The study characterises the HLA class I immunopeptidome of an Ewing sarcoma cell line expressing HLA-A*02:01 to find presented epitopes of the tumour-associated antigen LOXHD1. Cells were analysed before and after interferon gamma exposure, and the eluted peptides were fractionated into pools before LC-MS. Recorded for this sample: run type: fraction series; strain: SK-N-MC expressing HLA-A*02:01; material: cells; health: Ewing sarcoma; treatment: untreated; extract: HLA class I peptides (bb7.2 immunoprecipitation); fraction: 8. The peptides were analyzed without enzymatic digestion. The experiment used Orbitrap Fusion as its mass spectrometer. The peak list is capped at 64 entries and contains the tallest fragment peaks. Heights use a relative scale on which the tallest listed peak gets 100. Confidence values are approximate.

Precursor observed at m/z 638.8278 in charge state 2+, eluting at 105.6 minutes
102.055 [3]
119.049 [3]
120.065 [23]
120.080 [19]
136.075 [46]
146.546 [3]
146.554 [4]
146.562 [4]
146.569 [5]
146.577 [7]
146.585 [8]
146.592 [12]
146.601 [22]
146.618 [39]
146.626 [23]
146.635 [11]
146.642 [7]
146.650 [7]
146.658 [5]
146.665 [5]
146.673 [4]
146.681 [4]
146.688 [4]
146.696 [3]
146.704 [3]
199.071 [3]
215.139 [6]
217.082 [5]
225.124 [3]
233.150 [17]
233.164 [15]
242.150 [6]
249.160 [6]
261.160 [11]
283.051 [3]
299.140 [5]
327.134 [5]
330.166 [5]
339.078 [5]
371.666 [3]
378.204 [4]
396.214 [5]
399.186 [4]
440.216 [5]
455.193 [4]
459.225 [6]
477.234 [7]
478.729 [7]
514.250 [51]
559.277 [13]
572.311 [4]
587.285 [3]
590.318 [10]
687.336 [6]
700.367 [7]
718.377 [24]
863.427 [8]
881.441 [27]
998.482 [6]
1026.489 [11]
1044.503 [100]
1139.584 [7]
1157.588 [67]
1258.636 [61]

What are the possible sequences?
FLSELQYYLT
Assignment confidence: almost certain, 99%

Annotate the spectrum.
102.055 y1-18; 120.065 y1; 120.080 imm F; 136.075 imm Y; 199.071 int. SE-18; 215.139 y2-18; 217.082 int. SE; 233.150 y2; 233.164 a2; 242.150 int. LQ; 261.160 b2; 299.140 int. YY-28; 327.134 int. YY; 330.166 int. LSE; 378.204 y3-18; 396.214 y3; 440.216 int. YYL; 455.193 int. QYY; 459.225 b4-18; 477.234 b4; 559.277 y4; 572.311 b5-18; 590.318 b5; 687.336 y5; 700.367 b6-18; 718.377 b6; 863.427 b7-18; 881.441 b7; 998.482 y8-18; 1026.489 b8-18; 1044.503 b8; 1139.584 b9-18; 1157.588 b9

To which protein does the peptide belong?
Endoplasmic reticulum-Golgi intermediate compartment protein 3 (ERGIC3, Q9Y282), residues 42 to 51.

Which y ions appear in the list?
y1, y2, y3, y4 and y5.

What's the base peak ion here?
The ion at m/z 1044.503 is b8, corresponding to the first 8 residues (FLSELQYY), charge 1+.